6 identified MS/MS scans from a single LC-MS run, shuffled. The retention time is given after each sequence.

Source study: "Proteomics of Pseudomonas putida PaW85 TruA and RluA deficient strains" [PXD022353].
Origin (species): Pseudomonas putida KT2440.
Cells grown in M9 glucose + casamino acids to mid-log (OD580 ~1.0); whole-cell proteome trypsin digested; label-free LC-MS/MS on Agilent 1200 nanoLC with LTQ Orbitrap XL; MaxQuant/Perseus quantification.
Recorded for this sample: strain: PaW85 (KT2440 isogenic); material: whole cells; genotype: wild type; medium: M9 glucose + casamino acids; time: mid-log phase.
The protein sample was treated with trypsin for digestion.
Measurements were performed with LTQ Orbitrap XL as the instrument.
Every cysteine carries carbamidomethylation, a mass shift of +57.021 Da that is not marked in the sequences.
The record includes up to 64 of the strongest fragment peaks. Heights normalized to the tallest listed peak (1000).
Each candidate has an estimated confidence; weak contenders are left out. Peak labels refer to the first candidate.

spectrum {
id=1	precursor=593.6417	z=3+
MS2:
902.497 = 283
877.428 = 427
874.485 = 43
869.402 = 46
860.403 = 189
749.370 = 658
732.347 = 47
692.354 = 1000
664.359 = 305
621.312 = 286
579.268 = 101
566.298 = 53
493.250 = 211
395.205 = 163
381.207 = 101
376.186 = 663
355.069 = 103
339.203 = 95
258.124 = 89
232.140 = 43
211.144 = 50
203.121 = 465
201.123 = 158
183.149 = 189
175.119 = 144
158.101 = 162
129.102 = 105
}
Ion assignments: 692.354 [b6], 749.370 [y6], 877.428 [y7], 664.359 [a6], 621.312 [y5], 902.497 [b8], 493.250 [y4], 860.403 [y7-NH3], 183.149 [int LP-CO], 395.205 [b7++], 201.123 [int SL], 175.119 [y1], 579.268 [b5], 339.203 [int PLQ], 211.144 [int LP], 732.347 [y6-NH3], 232.140 [y2]
Proposed peptides: {"GRFMSLPLQQQNFGR": "99%"}
RT: 146.9 min

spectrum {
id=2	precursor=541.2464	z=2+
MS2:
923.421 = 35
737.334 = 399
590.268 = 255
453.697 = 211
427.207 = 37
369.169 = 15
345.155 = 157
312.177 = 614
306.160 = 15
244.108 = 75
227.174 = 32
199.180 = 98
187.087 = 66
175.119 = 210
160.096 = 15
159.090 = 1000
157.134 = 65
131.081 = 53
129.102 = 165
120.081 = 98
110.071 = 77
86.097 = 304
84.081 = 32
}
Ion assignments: 159.090 [W immonium], 312.177 [y2], 737.334 [y5], 590.268 [y4], 453.697 [y6-NH3++], 175.119 [y1], 345.155 [b3], 120.081 [F immonium], 110.071 [H immonium], 244.108 [int GW], 131.081 [a2], 427.207 [y3], 923.421 [y6], 369.169 [y5++], 160.096 [W immonium isotope]
Proposed peptides: {"TGWFYDHR": "99%"}
RT: 103.4 min

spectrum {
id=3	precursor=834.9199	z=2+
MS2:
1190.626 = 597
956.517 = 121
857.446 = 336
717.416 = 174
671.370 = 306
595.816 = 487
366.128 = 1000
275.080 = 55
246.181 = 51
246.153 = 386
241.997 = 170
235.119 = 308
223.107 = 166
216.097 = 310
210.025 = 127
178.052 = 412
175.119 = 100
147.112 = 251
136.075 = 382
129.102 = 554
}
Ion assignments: 366.128 [b3], 1190.626 [y10], 129.102 [y1-H2O], 595.816 [y10++], 136.075 [Y immonium], 857.446 [y7], 235.119 [int PH], 671.370 [y6], 147.112 [y1], 223.107 [a2], 956.517 [y8], 246.181 [y2]
Proposed peptides: {"SYDIPHVWPNDVVK": "99%"}
RT: 155.9 min

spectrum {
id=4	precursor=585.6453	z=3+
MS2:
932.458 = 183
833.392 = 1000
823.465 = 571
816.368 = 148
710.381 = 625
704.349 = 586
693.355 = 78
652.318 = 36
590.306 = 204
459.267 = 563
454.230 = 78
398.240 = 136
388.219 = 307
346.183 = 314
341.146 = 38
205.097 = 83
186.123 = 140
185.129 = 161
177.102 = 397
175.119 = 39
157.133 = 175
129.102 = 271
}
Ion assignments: 833.392 [y7], 710.381 [b7], 704.349 [y6], 823.465 [b8], 459.267 [y4], 346.183 [y3], 590.306 [y5], 932.458 [y8], 157.133 [a2], 185.129 [b2], 816.368 [y7-NH3], 186.123 [int GK], 454.230 [int PENI], 175.119 [y1], 341.146 [int PEN]
Proposed peptides: {"IAGKPENIVENMINGR": "99%"}
RT: 157.5 min

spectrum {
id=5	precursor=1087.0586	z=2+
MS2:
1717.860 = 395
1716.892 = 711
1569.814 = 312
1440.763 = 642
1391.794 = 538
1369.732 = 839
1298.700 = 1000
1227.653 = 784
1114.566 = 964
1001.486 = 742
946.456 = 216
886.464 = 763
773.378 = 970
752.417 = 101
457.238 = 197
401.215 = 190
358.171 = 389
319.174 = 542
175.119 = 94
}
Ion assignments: 1298.700 [y12], 773.378 [y7], 1114.566 [y10], 1369.732 [y13], 1227.653 [y11], 886.464 [y8], 1001.486 [y9], 1716.892 [y16], 1440.763 [y14], 319.174 [y3], 358.171 [b4], 1569.814 [y15], 946.456 [b10], 457.238 [b5], 175.119 [y1]
Proposed peptides: {"TGAQVFEAAAIIDLPELDGSR": "99%"}
RT: 231.7 min

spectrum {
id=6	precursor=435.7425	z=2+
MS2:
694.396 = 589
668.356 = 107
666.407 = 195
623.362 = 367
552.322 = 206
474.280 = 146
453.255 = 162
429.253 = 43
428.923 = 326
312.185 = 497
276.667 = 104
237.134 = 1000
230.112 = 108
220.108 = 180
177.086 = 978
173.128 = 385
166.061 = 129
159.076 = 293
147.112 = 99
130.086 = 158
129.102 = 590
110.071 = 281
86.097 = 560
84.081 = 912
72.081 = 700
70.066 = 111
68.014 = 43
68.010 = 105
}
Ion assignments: 237.134 [b2-NH3], 177.086 [y2], 72.081 [V immonium], 694.396 [b7], 312.185 [b6++], 623.362 [b6], 159.076 [y2-H2O], 552.322 [b5], 666.407 [a7], 453.255 [b4], 70.066 [P immonium], 230.112 [y3-H2O], 276.667 [b5++]
Proposed peptides: {"RPAQVAASA": "90%"}
RT: 32.3 min